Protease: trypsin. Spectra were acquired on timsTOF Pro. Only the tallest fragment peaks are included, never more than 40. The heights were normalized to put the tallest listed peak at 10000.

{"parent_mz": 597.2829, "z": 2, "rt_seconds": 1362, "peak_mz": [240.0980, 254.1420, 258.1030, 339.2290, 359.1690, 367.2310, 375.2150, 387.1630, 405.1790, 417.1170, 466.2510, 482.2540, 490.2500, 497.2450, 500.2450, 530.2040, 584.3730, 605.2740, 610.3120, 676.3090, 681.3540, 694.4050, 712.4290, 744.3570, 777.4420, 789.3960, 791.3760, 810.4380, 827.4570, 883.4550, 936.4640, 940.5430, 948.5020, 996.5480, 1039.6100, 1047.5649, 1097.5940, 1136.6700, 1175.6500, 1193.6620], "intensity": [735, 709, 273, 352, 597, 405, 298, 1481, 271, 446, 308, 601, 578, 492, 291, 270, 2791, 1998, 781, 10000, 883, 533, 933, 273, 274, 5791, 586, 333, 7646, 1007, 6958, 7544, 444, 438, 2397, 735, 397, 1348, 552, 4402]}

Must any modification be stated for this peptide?
No modification to report.

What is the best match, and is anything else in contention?
EQFIADDDIK, probability 99%

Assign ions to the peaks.
490.25	y4
605.27	y5
676.31	y6
789.40	y7
936.46	y8
405.18	b3
240.10	b2-18
387.16	b3-18
500.25	b4-18

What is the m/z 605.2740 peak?
The ion y5 accounts for m/z 605.2740: the last 5 residues (DDDIK), charge 1+.

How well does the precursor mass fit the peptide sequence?
Theoretical m/z = 597.2879, thus error = -8.3 ppm.